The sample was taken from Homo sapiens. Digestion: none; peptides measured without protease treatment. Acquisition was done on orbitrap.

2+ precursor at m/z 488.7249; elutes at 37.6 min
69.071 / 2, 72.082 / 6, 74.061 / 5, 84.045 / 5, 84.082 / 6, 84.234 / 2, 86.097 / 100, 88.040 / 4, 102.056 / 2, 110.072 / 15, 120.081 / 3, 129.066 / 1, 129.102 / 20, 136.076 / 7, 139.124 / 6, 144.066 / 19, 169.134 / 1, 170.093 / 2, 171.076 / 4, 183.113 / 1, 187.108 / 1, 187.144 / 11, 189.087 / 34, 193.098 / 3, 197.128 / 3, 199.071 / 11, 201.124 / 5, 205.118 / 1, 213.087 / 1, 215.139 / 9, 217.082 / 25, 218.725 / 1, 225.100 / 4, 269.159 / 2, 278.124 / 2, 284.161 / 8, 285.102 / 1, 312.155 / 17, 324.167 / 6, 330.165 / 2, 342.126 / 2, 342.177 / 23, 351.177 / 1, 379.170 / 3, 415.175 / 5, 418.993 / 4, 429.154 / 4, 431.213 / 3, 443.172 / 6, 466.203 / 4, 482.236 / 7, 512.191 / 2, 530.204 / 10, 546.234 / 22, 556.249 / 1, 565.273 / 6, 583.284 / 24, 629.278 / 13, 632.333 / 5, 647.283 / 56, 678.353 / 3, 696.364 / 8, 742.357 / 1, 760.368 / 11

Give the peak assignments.
y2 (205.118) | y3 (342.177) | y5 (546.234) | y6 (647.283) | y7 (760.368) | b2 (217.082) | b3 (330.165) | b4 (431.213) | y2-H2O (187.108) | y3-H2O (324.167) | y5-CH4SO (482.236) | y6-CH4SO (583.284) | y6-H2O (629.278) | y7-CH4SO (696.364) | y7-H2O (742.357) | b2-H2O (199.071) | b3-H2O (312.155) | a1 (88.040) | a2 (189.087) | TI-CO internal (187.144) | TI-H2O internal (197.128) | TI internal (215.139) | HS internal (225.100) | M[Oxidation]H internal (285.102) | GM[Oxidation]HS internal (429.154) | TGM[Oxidation]H internal (443.172) | imm(V) (72.082) | imm(T) (74.061) | imm(L/I) (86.097) | imm(H) (110.072)

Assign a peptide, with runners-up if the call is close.
1. DTITGM[Oxidation]HSV (0.99)

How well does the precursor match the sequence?
Error in ppm: +2.1 (calculated m/z 488.7238).

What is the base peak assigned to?
The peak at m/z 86.097 belongs to imm(L/I), i.e. the immonium ion of leucine or isoleucine.